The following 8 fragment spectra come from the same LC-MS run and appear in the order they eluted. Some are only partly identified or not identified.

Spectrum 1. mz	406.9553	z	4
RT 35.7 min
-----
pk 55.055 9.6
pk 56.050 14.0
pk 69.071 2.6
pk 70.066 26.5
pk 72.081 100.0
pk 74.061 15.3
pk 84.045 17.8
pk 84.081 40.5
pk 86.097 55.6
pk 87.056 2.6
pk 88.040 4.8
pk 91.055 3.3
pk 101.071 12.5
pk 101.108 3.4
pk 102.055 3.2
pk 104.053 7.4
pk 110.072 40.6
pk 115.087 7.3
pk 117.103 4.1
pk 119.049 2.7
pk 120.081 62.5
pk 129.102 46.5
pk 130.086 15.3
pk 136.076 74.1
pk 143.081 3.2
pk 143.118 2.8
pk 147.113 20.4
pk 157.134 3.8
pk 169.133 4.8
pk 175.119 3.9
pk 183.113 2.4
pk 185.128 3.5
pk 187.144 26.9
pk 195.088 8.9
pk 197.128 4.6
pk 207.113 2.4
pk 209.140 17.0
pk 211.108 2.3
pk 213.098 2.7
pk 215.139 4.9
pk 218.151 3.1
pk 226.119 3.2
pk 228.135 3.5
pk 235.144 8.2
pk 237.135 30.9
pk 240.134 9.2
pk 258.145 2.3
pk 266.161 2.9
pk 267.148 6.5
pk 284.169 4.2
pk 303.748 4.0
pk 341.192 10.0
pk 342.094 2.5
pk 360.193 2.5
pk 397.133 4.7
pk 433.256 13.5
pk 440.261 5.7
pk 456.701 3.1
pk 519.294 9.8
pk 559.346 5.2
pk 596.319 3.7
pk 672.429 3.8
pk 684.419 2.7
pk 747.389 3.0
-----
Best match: HVPVYVQDDMVGHK via the M+1 peak (0.99)
Stretches of unproven order: H1-V2, P3-V4, V6-M10
Explained peaks: {"y1": 147.11, "y1(2+)": 74.06, "y2": 284.17, "y3": 341.19, "y4": 440.26, "b2": 237.14, "b4": 433.26, "b5": 596.32, "y1-H2O": 129.10, "y1-NH3": 130.09, "y2-H2O": 266.16, "y2-NH3": 267.15, "y8-NH3(2+)": 456.70, "a2": 209.14, "internal-VP-CO": 169.13, "internal-GH": 195.09, "internal-VP": 197.13, "internal-VQ": 228.14, "internal-PVY": 360.19, "Imm-P": 70.07, "Imm-V": 72.08, "Imm-Q-NH3": 84.05, "Imm-K-NH3": 84.08, "Imm-D": 88.04, "Imm-Q": 101.07, "Imm-K": 101.11, "Imm-M": 104.05, "Imm-H": 110.07, "Imm-Y": 136.08}

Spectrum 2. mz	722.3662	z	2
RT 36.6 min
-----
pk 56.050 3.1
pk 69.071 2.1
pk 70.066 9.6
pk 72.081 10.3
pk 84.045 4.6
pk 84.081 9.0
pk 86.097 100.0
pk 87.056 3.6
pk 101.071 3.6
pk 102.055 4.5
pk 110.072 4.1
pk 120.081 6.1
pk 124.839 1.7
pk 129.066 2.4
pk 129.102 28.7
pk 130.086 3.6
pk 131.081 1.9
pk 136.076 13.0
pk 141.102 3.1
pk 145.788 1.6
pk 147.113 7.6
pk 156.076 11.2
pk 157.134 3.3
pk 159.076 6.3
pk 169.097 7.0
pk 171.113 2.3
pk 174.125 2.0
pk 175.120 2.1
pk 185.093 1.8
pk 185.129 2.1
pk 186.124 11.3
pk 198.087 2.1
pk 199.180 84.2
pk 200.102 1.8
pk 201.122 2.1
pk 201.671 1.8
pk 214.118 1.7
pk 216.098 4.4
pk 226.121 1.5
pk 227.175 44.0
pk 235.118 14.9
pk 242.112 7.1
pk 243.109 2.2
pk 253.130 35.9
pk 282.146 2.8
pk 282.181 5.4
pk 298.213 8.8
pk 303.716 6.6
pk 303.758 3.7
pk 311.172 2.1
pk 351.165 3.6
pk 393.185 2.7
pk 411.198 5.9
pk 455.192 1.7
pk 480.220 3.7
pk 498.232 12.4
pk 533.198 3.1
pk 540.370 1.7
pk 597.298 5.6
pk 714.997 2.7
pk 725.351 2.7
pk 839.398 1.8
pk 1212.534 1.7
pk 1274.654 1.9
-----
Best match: IIASGYNGAVSGTPH (0.99)
Precursor error: +1.7 ppm
Stretches of unproven order: S4-Y6, G8-A9, G12-T13
Explained peaks: {"y1": 156.08, "y2": 253.13, "y4": 411.20, "y5": 498.23, "y6": 597.30, "y8": 725.35, "y9": 839.40, "b2": 227.18, "b3": 298.21, "y2-H2O": 235.12, "y4-H2O": 393.19, "y5-H2O": 480.22, "a2": 199.18, "internal-GA-CO": 101.07, "internal-GA": 129.07, "internal-AS-CO": 131.08, "internal-IA-CO": 157.13, "internal-AS": 159.08, "internal-AV": 171.11, "internal-IA": 185.13, "internal-ASG-H2O": 198.09, "internal-ASG": 216.10, "internal-NGA": 243.11, "Imm-P": 70.07, "Imm-V": 72.08, "Imm-L/I": 86.10, "Imm-N": 87.06, "Imm-H": 110.07, "Imm-Y": 136.08}

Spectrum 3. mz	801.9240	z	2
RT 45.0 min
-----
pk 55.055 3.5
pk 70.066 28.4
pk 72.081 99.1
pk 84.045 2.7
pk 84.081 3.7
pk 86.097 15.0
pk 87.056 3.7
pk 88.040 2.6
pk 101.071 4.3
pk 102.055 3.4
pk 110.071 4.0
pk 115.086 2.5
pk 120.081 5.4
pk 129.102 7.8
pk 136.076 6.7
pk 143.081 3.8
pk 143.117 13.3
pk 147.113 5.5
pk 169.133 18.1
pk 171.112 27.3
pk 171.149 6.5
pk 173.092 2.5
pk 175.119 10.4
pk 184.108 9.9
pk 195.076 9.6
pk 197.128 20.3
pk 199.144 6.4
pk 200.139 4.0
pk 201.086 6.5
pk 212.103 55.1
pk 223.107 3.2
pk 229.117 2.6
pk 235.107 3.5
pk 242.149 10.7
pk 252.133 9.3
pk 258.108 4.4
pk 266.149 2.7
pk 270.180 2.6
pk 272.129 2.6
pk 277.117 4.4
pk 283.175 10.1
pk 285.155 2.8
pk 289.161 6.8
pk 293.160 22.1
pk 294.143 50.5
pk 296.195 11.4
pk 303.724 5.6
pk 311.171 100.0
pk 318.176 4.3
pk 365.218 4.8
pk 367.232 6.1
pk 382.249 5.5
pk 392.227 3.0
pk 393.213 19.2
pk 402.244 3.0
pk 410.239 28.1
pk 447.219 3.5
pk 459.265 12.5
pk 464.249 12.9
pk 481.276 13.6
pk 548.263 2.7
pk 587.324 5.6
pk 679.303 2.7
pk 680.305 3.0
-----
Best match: NPVVAYSGNLQGLNR via the M+1 peak (0.99)
Stretches of unproven order: N1-P2, Y6-L10
Explained peaks: {"y1": 175.12, "y2": 289.16, "y3": 402.24, "y4": 459.27, "y5": 587.32, "b2": 212.10, "b3": 311.17, "b4": 410.24, "b5": 481.28, "b2-NH3": 195.08, "b3-H2O": 293.16, "b3-NH3": 294.14, "b4-H2O": 392.23, "b4-NH3": 393.21, "b5-NH3": 464.25, "a1": 87.06, "a2": 184.11, "a3": 283.18, "internal-VA-CO": 143.12, "internal-PV-CO": 169.13, "internal-VA": 171.11, "internal-VV-CO": 171.15, "internal-PV": 197.13, "internal-VV": 199.14, "internal-AY": 235.11, "internal-LQ": 242.15, "internal-VVA": 270.18, "internal-GNL": 285.16, "internal-PVV": 296.20, "internal-PVVA": 367.23, "Imm-P": 70.07, "Imm-V": 72.08, "Imm-Q-NH3": 84.05, "Imm-L/I": 86.10, "Imm-Q": 101.07, "Imm-Y": 136.08}

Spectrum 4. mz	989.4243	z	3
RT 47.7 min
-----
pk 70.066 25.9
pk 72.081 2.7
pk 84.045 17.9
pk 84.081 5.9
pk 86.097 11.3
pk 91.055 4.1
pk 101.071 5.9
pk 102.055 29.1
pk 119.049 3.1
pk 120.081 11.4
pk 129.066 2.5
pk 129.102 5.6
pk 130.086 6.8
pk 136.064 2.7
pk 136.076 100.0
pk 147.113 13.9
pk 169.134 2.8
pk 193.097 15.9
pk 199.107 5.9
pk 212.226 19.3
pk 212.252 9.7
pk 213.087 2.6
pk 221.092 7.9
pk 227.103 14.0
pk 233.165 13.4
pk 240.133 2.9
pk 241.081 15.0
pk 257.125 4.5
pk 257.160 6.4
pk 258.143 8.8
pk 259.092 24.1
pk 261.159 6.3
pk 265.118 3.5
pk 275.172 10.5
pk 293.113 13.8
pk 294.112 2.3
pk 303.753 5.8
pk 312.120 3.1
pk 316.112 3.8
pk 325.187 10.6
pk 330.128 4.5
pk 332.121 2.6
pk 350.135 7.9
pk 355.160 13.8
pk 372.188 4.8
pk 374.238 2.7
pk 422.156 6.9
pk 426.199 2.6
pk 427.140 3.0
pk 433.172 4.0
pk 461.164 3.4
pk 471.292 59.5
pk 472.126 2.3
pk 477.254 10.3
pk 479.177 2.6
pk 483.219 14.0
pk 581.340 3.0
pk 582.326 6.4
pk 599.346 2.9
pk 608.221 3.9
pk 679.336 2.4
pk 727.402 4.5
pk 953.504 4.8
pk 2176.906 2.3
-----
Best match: LFSGDDDYYEEEGYEEAPEQQPVQK via the M+1 peak (0.90)
Stretches of unproven order: L1-F2, S3-A17, P18-E19
Explained peaks: {"y1": 147.11, "y2": 275.17, "y3": 374.24, "y4": 471.29, "y5": 599.35, "y6": 727.40, "y8": 953.50, "y8(2+)": 477.25, "b2": 261.16, "y1-H2O": 129.10, "y1-NH3": 130.09, "y2-H2O": 257.16, "y2-NH3": 258.14, "y5-NH3": 582.33, "a2": 233.17, "internal-GY-CO": 193.10, "internal-PE-CO": 199.11, "internal-GY": 221.09, "internal-PE": 227.10, "internal-EE-H2O": 241.08, "internal-QQ": 257.13, "internal-EE": 259.09, "internal-YE-CO": 265.12, "internal-YE": 293.11, "internal-EEA-H2O": 312.12, "internal-EEG": 316.11, "internal-QPV": 325.19, "internal-EEA": 330.13, "internal-EGY-H2O": 332.12, "internal-EGY": 350.14, "internal-PEQ": 355.16, "internal-YEE": 422.16, "internal-APEQ": 426.20, "internal-EEGY": 479.18, "internal-PEQQ": 483.22, "internal-PEQQPV": 679.34, "Imm-P": 70.07, "Imm-V": 72.08, "Imm-E-H2O": 84.05, "Imm-K-NH3": 84.08, "Imm-L/I": 86.10, "Imm-Q": 101.07, "Imm-E": 102.06, "Imm-F": 120.08, "Imm-Y": 136.08}

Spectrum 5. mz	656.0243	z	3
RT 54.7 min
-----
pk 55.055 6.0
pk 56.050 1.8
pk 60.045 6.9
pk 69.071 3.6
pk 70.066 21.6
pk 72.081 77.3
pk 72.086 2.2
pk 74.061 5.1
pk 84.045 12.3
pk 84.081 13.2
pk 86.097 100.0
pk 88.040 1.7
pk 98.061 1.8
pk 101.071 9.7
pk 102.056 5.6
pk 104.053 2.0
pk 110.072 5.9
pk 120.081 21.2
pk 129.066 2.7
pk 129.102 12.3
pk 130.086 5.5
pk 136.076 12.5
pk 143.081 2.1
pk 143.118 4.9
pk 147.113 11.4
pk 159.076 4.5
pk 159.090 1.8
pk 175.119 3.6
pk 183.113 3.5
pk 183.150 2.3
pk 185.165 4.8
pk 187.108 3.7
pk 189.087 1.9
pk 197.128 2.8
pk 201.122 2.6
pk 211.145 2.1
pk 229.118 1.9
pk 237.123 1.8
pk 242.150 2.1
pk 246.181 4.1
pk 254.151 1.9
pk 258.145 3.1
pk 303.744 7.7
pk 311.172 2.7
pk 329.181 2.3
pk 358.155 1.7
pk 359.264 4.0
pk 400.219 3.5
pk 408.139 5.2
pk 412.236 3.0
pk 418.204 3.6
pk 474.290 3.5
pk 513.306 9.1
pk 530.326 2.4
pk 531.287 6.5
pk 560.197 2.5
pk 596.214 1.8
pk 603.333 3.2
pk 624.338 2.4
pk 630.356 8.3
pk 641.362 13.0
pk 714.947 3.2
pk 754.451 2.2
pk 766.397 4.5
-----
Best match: KAEALQISAVSTYEDLVK via the M+1 peak (0.99)
Stretches of unproven order: K1-E3, S8-T12
Explained peaks: {"y1": 147.11, "y1(2+)": 74.06, "y2": 246.18, "y3": 359.26, "y4": 474.29, "y5": 603.33, "y6": 766.40, "b3": 329.18, "b4": 400.22, "b5": 513.31, "b6": 641.36, "b7": 754.45, "y1-H2O": 129.10, "y1-NH3": 130.09, "b2-NH3": 183.11, "b3-H2O": 311.17, "b6-NH3": 624.34, "b8-H2O(2+)": 412.24, "internal-SA": 159.08, "internal-VS": 187.11, "internal-ST": 189.09, "internal-IS": 201.12, "internal-DL": 229.12, "internal-LQ": 242.15, "internal-SAV": 258.15, "internal-YED": 408.14, "Imm-S": 60.05, "Imm-V": 72.08, "Imm-E-H2O": 84.05, "Imm-K-NH3": 84.08, "Imm-L/I": 86.10, "Imm-D": 88.04, "Imm-Q": 101.07, "Imm-E": 102.06, "Imm-Y": 136.08}

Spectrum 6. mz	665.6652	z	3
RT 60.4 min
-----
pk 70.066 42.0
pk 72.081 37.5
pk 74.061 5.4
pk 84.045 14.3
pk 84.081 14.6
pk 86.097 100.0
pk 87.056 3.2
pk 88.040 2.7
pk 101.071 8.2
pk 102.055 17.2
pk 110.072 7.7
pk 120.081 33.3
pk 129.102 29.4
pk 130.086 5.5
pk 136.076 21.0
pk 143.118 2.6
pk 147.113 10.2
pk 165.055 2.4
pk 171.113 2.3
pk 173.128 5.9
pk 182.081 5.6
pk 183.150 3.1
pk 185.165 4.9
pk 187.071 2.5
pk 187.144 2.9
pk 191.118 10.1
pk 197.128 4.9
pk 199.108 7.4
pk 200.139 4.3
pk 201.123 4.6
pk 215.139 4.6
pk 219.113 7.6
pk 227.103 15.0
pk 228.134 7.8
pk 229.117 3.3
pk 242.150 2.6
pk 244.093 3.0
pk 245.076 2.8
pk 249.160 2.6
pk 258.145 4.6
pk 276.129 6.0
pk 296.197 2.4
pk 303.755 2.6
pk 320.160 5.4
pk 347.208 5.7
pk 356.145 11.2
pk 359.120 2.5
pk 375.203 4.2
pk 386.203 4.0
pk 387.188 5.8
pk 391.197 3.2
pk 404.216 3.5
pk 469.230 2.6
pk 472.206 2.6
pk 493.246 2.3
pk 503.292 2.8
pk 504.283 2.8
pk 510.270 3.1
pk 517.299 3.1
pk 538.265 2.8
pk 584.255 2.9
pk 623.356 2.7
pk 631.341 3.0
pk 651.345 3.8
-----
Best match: FAGVYLPEELDENLQEK via the M+1 peak (0.90)
Stretches of unproven order: F1-A2, G3-V4, P7-E12, Q15-E16
Explained peaks: {"y1": 147.11, "y1(2+)": 74.06, "y3": 404.22, "y4": 517.30, "y5": 631.34, "b2": 219.11, "b4": 375.20, "b5": 538.27, "b6": 651.35, "y1-H2O": 129.10, "y1-NH3": 130.09, "y2-H2O": 258.15, "y3-H2O": 386.20, "y3-NH3": 387.19, "a2": 191.12, "a4": 347.21, "a5": 510.27, "a6": 623.36, "internal-PE-CO": 199.11, "internal-NL-CO": 200.14, "internal-LD-CO": 201.12, "internal-PE": 227.10, "internal-NL": 228.13, "internal-LD": 229.12, "internal-LQ": 242.15, "internal-EN": 244.09, "internal-DE": 245.08, "internal-GVY": 320.16, "internal-PEE": 356.15, "internal-DEN": 359.12, "internal-AGVY": 391.20, "internal-LPEE": 469.23, "internal-LDEN": 472.21, "internal-PEELD": 584.26, "Imm-P": 70.07, "Imm-V": 72.08, "Imm-E-H2O": 84.05, "Imm-K-NH3": 84.08, "Imm-L/I": 86.10, "Imm-N": 87.06, "Imm-D": 88.04, "Imm-Q": 101.07, "Imm-E": 102.06, "Imm-F": 120.08, "Imm-Y": 136.08}

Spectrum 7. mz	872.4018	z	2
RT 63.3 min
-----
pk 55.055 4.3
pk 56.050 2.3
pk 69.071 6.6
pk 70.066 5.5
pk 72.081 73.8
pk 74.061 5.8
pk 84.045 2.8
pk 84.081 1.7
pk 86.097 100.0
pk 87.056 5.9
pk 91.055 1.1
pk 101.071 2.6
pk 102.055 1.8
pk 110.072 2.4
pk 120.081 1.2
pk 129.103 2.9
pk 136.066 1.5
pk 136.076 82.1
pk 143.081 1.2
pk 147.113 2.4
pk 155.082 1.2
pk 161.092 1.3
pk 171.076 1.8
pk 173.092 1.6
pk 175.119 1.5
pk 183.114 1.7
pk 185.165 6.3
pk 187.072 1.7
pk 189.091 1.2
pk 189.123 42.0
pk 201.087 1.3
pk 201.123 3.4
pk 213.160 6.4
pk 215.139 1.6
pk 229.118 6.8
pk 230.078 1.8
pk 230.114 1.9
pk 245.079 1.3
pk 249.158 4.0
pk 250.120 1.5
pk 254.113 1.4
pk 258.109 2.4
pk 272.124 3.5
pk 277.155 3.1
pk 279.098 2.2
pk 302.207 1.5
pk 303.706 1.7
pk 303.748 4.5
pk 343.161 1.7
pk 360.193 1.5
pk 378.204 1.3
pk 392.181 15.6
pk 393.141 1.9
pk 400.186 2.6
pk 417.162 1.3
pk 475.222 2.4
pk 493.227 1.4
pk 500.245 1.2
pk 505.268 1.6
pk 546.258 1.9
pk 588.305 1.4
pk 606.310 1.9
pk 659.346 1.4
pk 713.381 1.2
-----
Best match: IDYLTADEEDNYIVA (0.65)
Explained peaks: {"y2": 189.12, "y3": 302.21, "b2": 229.12, "b3": 392.18, "b4": 505.27, "b5": 606.31, "b5-H2O": 588.31, "b6-H2O": 659.35, "a2": 201.12, "internal-TA-H2O": 155.08, "internal-TA": 173.09, "internal-IV-CO": 185.17, "internal-AD": 187.07, "internal-IV": 213.16, "internal-LT": 215.14, "internal-DN": 230.08, "internal-DE": 245.08, "internal-YL-CO": 249.16, "internal-YL": 277.16, "internal-DY": 279.10, "internal-YLT-H2O": 360.19, "internal-YLT": 378.20, "internal-DNY": 393.14, "internal-TADE": 417.16, "internal-DYLT": 493.23, "Imm-V": 72.08, "Imm-T": 74.06, "Imm-E-H2O": 84.05, "Imm-L/I": 86.10, "Imm-N": 87.06, "Imm-E": 102.06, "Imm-Y": 136.08}

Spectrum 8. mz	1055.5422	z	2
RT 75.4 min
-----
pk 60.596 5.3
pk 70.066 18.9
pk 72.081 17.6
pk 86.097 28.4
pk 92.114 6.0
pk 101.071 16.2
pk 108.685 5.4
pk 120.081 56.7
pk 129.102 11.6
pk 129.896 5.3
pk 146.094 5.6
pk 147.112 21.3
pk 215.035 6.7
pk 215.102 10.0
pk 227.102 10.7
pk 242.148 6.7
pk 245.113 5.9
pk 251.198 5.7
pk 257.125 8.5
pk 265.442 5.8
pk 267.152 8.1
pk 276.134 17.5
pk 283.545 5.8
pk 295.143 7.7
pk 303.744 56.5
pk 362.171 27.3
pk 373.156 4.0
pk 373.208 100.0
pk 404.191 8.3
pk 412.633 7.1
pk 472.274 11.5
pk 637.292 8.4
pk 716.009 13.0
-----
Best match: VDFFQQILAFGQDQVPEK via the M+1 peak (0.65)
Explained peaks: {"y1": 147.11, "y3": 373.21, "y4": 472.27, "b2": 215.10, "b3": 362.17, "b5": 637.29, "y1-H2O": 129.10, "internal-PE": 227.10, "internal-QI": 242.15, "internal-QQ": 257.13, "internal-FQ": 276.13, "internal-FF": 295.14, "internal-FQQ": 404.19, "Imm-P": 70.07, "Imm-V": 72.08, "Imm-L/I": 86.10, "Imm-Q": 101.07, "Imm-F": 120.08}

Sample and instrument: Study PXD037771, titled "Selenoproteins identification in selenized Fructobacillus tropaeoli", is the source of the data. Origin (species): Fructobacillus tropaeoli. The study examines how the lactic acid bacterium Fructobacillus tropaeoli CRL 2034 makes selenoproteins. Cells were grown with 0 or 5 ppm selenium, and their cell-free extracts were separated by size-exclusion chromatography with selenium detection by ICP-MS. The main selenium peak was then digested and analysed by shotgun proteomics. The proteins underwent trypsin digestion. Spectra were acquired by HCD fragmentation; the instrument was Q Exactive HF.